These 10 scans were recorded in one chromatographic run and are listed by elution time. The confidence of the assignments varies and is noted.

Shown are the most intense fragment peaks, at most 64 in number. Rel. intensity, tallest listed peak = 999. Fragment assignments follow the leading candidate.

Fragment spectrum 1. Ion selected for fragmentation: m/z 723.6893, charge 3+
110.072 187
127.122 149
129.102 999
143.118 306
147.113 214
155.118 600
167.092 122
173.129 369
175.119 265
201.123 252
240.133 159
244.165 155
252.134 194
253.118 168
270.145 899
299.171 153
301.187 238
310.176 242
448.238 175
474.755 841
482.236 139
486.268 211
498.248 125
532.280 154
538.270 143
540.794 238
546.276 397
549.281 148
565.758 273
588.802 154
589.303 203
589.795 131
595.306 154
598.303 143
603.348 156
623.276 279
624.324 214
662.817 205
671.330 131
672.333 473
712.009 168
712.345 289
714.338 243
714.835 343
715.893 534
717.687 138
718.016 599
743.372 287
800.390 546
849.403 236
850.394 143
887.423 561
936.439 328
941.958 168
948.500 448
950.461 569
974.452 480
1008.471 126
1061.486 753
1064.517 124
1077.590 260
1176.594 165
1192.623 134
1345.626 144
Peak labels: y1 (147.11) | y2 (244.17) | y3 (301.19) | y5 (486.27) | y7 (672.33) | y8 (743.37) | y9 (800.39) | y10 (887.42) | y11 (974.45) | y12 (1061.49) | y16 (1345.63) | y21(2+) (950.46) | b1 (155.12) | b2 (270.15) | b10(2+) (498.25) | b12(2+) (598.30) | y1-H2O (129.10) | b2-H2O (252.13) | b2-NH3 (253.12) | b11-NH3(2+) (546.28) | b12-H2O(2+) (589.30) | b12-NH3(2+) (589.80) | a1 (127.12) | prec-H2O(3+) (717.69) | prec-NH3(3+) (718.02) | internal-LS-CO (173.13) | internal-LS (201.12)
Leading candidate: (+26)-KDPSKNQGGGLSSSGAGEGQGPK (prob. 90%)
Modifications: an acetaldehyde adduct on the N-terminus
Calculated monoisotopic mass: 2168.0458 Da
Protein match: Bifunctional glutamate/proline--tRNA ligase (EPRS1, P07814)
Location: 987-1009
Organism: Homo sapiens

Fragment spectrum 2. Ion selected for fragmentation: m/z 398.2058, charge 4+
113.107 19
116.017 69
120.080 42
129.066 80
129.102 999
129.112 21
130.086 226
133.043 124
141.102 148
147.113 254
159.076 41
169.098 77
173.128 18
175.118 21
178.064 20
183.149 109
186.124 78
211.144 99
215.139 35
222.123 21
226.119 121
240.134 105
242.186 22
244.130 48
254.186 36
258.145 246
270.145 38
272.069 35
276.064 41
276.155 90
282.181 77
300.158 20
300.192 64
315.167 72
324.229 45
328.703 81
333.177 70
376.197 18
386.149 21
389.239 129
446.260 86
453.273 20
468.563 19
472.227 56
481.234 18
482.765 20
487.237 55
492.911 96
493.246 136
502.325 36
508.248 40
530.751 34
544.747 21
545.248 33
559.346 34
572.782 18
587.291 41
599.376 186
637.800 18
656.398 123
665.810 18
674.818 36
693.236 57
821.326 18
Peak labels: y1 (147.11) | y2 (276.16) | y3 (389.24) | y4 (502.33) | y5 (599.38) | y5(2+) (300.19) | b8(2+) (544.75) | y1-H2O (129.10) | y1-NH3 (130.09) | y2-H2O (258.15) | y9-H2O(2+) (572.78) | b2-NH3 (282.18) | b2-H2O(2+) (141.10) | internal-PLL (324.23) | internal-PLLE (453.27) | C(cam) immonium (133.04)
Leading candidate: (cam)-LKEC(cam)C(cam)DKPLLEK (prob. 40%) / LKEC(cam)C(cam)DK(cam)PLLEK (prob. 20%) / LKE(cam)C(cam)C(cam)DKPLLEK (prob. 5%)

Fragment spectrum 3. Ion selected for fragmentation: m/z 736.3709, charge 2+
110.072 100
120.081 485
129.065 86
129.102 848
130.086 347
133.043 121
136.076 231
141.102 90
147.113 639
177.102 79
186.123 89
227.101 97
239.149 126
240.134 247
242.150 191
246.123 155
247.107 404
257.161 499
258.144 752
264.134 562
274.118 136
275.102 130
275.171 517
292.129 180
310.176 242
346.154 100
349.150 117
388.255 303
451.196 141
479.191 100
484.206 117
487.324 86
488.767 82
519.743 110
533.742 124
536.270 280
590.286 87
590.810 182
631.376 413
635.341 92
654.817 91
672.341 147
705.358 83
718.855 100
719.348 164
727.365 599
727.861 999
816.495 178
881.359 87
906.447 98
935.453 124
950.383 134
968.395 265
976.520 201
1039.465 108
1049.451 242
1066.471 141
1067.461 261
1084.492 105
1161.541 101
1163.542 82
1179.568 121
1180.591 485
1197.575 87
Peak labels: y1 (147.11) | y2 (275.17) | y3 (388.26) | y4 (487.32) | y6 (631.38) | y7 (816.50) | y8 (976.52) | y8(2+) (488.77) | y10(2+) (590.81) | y11(2+) (672.34) | b2 (292.13) | b3 (349.15) | b9 (1084.49) | b10 (1197.58) | y1-H2O (129.10) | y1-NH3 (130.09) | y2-H2O (257.16) | y2-NH3 (258.14) | b2-H2O (274.12) | b2-NH3 (275.10) | b4-NH3 (479.19) | b7-NH3 (881.36) | b8-NH3 (968.40) | b8-H2O(2+) (484.21) | b9-H2O (1066.47) | b9-NH3 (1067.46) | b9-H2O(2+) (533.74) | b10-H2O (1179.57) | b10-H2O(2+) (590.29) | a2 (264.13) | prec-H2O(2+) (727.37) | prec-NH3(2+) (727.86) | internal-IQ (242.15) | internal-C(cam)K(cam) (346.15) | F immonium (120.08) | C(cam) immonium (133.04) | Y immonium (136.08)
Leading candidate: QYGFC(cam)K(cam)GSVIQK (prob. 75%)

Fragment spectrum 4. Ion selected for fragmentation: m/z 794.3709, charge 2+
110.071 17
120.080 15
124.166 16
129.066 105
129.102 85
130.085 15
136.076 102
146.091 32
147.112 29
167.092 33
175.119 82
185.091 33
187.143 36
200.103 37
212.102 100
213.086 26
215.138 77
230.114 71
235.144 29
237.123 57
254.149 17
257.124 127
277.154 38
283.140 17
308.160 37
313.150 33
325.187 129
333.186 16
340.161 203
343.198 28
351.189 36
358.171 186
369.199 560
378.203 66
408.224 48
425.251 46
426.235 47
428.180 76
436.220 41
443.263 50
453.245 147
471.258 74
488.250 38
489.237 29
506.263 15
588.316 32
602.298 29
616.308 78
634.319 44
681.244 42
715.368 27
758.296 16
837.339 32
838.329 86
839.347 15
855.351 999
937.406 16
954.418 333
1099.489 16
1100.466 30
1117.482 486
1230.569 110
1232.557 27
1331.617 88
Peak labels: y1 (175.12) | y2 (369.20) | y5 (758.30) | y6 (855.35) | y6(2+) (428.18) | y7 (954.42) | y8 (1117.48) | y9 (1230.57) | y10 (1331.62) | b2 (129.07) | b3 (257.12) | b4 (358.17) | b5 (471.26) | b6 (634.32) | y2-H2O (351.19) | y6-H2O (837.34) | y6-NH3 (838.33) | y8-NH3 (1100.47) | b4-H2O (340.16) | b5-H2O (453.25) | b6-H2O (616.31) | a5 (443.26) | internal-TL-CO (187.14) | internal-AQ (200.10) | internal-PN (212.10) | internal-TL (215.14) | internal-QT (230.11) | internal-LY (277.15) | internal-QTL-H2O (325.19) | internal-QTL (343.20) | internal-TLY (378.20) | internal-QTLY (506.26) | internal-PNC(cam)DH(cam) (681.24) | H immonium (110.07) | Y immonium (136.08)
Leading candidate: GAQTLYVPNC(cam)DH(cam)R (prob. 75%)

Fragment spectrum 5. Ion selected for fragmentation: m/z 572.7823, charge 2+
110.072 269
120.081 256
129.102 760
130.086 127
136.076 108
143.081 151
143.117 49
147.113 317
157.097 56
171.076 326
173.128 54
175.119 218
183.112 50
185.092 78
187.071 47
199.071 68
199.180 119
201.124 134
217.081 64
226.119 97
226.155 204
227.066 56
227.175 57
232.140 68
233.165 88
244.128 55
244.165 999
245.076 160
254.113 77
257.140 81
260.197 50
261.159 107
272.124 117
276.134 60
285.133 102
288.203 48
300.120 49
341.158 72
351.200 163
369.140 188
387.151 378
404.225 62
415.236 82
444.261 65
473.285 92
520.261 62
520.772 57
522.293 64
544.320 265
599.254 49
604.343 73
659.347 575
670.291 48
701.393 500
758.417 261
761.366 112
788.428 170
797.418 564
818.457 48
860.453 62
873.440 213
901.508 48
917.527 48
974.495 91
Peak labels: y1 (175.12) | y2 (288.20) | y4 (473.29) | y5 (544.32) | y6 (659.35) | y7 (758.42) | y8 (873.44) | y9 (974.50) | b2 (171.08) | b3 (272.12) | b4 (387.15) | b3-H2O (254.11) | b4-H2O (369.14) | a2 (143.08) | a3 (244.13)
Leading candidate: (+26)-SGTDVDAANLR (prob. 85%)
Modifications: an acetaldehyde adduct on the N-terminus
Calculated monoisotopic mass: 1143.5520 Da
Protein match: Caspase-3 (CASP3, P42574)
Location: 65-75
Organism: Homo sapiens

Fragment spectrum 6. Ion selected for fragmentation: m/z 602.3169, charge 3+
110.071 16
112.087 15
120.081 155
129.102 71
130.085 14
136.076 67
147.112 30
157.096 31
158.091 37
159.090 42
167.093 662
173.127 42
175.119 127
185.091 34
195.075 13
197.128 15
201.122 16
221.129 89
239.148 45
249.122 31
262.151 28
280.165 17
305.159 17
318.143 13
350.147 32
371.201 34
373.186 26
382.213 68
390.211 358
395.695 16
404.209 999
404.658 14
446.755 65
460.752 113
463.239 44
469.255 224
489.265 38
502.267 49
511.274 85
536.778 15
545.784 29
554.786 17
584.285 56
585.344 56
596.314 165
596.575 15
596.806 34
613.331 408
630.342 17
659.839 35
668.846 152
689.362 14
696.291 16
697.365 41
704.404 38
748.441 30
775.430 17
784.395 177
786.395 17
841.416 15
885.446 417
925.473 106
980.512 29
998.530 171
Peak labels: y1 (175.12) | y3 (469.26) | y4 (584.29) | y5 (697.37) | y6 (784.40) | y7 (885.45) | y8 (998.53) | y9(2+) (596.81) | b3 (371.20) | b5 (613.33) | b6(2+) (404.21) | b7(2+) (460.75) | b8(2+) (511.27) | b9(2+) (554.79) | b11(2+) (668.85) | y1-NH3 (158.09) | y2-NH3 (305.16) | y8-H2O (980.51) | b2-NH3 (239.15) | b2-NH3(2+) (120.08) | b6-NH3(2+) (395.70) | b8-H2O(2+) (502.27) | b9-H2O(2+) (545.78) | b11-H2O(2+) (659.84) | prec-H2O(3+) (596.31) | internal-SL-CO (173.13) | internal-SL (201.12) | H immonium (110.07) | R-NH3 immonium (112.09)
Leading candidate: VRDIEH(cam)LTSLDFFR (prob. 90%)
Modifications: carbamidomethylation on H6
Calculated monoisotopic mass: 1803.9268 Da
Protein match: Autotaxin (ENPP2, Q13822)
Location: 827-840
Organism: Homo sapiens

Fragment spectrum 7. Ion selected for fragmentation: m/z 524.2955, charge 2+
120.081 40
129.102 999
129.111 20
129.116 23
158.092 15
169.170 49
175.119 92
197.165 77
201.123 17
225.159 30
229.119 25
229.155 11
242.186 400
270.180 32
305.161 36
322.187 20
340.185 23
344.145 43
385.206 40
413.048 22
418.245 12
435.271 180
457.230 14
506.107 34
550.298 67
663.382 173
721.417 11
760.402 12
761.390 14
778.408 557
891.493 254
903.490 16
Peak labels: y1 (175.12) | y2 (322.19) | y3 (435.27) | y4 (550.30) | y5 (663.38) | y6 (778.41) | y7 (891.49) | b2 (270.18) | b3 (385.21) | y1-NH3 (158.09) | y2-NH3 (305.16) | y3-NH3 (418.25) | y6-H2O (760.40) | a1 (129.10) | a2 (242.19) | internal-LD-CO (201.12) | internal-LD (229.12) | internal-DLD (344.15) | internal-LDLD (457.23) | F immonium (120.08)
Leading candidate: (cam)-VLDLDLFR (prob. 85%)
Modifications: carbamidomethylation on the N-terminus
Calculated monoisotopic mass: 1046.5760 Da
Protein match: Serine--tRNA ligase, cytoplasmic (SARS1, P49591)
Location: 2-9
Organism: Homo sapiens

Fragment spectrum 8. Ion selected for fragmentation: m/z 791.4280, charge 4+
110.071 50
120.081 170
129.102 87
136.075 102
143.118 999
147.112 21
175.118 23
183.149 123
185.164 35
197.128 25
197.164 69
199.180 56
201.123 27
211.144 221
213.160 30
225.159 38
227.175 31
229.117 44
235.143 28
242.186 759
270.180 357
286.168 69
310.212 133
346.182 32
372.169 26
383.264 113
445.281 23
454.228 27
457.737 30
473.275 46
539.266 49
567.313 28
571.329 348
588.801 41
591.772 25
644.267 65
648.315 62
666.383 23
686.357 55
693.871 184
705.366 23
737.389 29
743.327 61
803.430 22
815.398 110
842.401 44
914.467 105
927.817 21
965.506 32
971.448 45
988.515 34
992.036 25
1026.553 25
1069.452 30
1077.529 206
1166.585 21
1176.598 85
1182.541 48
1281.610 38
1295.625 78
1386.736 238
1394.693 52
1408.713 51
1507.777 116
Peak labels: y1 (175.12) | y3 (346.18) | y5 (571.33) | y5(2+) (286.17) | y6 (686.36) | y7 (815.40) | y8 (914.47) | y8(2+) (457.74) | y9 (1077.53) | y9(2+) (539.27) | y10 (1176.60) | y10(2+) (588.80) | y12 (1386.74) | y12(2+) (693.87) | y18(2+) (1026.55) | b2 (270.18) | b3 (383.26) | a1 (143.12) | a2 (242.19) | internal-PL-CO (183.15) | internal-VL-CO (185.16) | internal-VP (197.13) | internal-LL-CO (199.18) | internal-LD-CO (201.12) | internal-PL (211.14) | internal-VL (213.16) | internal-LL (227.18) | internal-LD (229.12) | internal-LVP (310.21) | internal-SFH (372.17) | internal-PLNE (454.23) | internal-PLVY (473.28) | internal-PLNEL (567.31) | internal-PLNELV (666.38) | H immonium (110.07) | F immonium (120.08) | Y immonium (136.08)
Leading candidate: (cam)-IVLLDESFHPLNELVPLVYVEDPKGNR (prob. 35%)

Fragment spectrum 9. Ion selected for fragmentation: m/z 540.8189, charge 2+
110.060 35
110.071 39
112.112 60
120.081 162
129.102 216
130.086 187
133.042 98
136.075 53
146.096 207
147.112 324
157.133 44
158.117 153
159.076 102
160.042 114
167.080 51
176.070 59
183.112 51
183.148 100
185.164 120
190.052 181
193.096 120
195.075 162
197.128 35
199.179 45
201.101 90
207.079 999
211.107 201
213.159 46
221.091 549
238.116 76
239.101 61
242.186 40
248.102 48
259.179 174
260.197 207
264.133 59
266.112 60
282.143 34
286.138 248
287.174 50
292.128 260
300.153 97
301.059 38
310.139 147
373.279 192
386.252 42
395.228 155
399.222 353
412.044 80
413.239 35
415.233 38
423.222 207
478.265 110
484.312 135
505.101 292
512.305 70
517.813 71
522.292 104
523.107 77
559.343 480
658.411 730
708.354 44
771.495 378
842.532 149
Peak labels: -
Leading candidate: unassigned

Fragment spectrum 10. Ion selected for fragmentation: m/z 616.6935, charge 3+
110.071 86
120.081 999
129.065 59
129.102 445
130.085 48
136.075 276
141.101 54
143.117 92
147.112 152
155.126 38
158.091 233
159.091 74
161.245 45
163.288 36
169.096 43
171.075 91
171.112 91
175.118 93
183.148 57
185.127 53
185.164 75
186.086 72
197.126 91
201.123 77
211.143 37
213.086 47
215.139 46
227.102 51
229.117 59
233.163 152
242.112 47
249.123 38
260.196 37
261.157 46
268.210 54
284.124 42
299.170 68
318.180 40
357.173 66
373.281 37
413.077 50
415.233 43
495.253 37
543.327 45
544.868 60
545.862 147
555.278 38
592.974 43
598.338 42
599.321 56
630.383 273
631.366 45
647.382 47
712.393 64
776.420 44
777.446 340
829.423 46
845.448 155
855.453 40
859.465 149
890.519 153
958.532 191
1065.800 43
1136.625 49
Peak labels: y1 (147.11) | y2 (260.20) | y3 (373.28) | y6 (630.38) | y7 (777.45) | y8 (890.52) | b2 (186.09) | b3 (299.17) | b5 (599.32) | b6 (712.39) | b7 (859.47) | b8 (958.53) | y1-H2O (129.10) | y1-NH3 (130.09) | a2 (158.09) | internal-GA (129.07) | internal-AI (185.13) | internal-ID-CO (201.12) | internal-ID (229.12) | internal-LF-CO (233.16) | internal-LF (261.16) | internal-LFG (318.18) | F immonium (120.08)
Leading candidate: NAIDK(cam)LFVLFGAEILK (prob. 55%) / NAID(cam)KLFVLFGAEILK (prob. 15%)

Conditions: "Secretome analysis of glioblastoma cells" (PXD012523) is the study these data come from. The sample originates from Homo sapiens. Proteins were proteolysed with trypsin. Instrument and fragmentation method: Q Exactive, HCD.